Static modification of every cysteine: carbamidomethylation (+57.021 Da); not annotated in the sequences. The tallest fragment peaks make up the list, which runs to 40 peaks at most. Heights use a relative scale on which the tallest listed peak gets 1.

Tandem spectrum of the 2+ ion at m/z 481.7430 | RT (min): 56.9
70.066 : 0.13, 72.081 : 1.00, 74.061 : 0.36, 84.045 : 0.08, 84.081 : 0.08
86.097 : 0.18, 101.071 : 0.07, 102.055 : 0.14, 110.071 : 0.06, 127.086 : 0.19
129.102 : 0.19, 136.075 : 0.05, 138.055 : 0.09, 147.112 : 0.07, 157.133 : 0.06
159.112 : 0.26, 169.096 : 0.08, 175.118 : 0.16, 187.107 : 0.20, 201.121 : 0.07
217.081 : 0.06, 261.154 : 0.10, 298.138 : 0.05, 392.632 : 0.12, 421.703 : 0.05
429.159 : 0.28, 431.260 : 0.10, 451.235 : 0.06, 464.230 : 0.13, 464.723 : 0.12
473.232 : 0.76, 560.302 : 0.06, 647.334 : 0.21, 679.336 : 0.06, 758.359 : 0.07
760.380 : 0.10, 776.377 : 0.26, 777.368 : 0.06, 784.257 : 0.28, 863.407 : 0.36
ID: VSESEGLNK 0.99
Chemical formula: C39H67N11O17 | Monoisotopic mass: 961.4716 Da | Precursor mass error: -0.2 ppm | Intensity explained: 63% | Precursor neutral mass: 961.471 Da | Cleavage: one end was not made by the enzyme | Stretches of unproven order: G6-L7
Assignments: 72.081 Imm-V | 84.045 Imm-E-H2O | 84.081 Imm-K-NH3 | 86.097 Imm-L/I | 102.055 Imm-E | 129.102 y1-H2O | 147.112 y1 | 159.112 a2 | 169.096 b2-H2O | 187.107 b2 | 217.081 int. SE | 261.154 y2 | 298.138 b3-H2O | 431.260 y4 | 473.232 p-NH3 2+ | 560.302 y5 | 647.334 y6 | 758.359 y7-H2O | 776.377 y7 | 863.407 y8

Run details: Proteolysis: trypsin. Recorded with HCD fragmentation (instrument: Q Exactive).